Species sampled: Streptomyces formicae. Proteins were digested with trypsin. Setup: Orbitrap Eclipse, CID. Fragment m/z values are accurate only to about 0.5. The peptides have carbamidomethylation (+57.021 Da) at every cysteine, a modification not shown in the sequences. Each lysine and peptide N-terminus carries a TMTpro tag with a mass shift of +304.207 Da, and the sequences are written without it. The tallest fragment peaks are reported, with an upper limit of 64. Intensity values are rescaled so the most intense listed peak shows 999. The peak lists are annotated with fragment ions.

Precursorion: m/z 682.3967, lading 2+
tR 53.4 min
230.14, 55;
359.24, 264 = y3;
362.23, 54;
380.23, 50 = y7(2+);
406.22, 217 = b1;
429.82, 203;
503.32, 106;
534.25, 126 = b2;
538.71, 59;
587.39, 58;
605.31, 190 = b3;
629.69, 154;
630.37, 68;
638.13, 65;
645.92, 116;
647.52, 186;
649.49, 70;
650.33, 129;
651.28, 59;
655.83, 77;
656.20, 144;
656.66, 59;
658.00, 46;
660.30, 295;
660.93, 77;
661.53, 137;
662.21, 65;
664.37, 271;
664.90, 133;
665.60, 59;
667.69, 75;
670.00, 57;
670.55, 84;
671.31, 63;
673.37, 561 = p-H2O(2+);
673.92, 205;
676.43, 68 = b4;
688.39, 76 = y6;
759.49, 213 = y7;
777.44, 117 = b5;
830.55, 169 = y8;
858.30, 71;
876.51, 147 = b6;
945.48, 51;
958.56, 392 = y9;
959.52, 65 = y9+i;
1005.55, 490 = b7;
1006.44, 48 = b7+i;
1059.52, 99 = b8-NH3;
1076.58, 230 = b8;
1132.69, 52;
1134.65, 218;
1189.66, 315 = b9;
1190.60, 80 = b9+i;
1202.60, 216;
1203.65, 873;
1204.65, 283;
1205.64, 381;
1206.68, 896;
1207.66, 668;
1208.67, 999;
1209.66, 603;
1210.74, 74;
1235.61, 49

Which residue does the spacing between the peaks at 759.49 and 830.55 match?
The residue matching the gap of 71.06 is alanine (A), residue mass 71.04.

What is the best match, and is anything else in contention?
TQAATVEALR 99%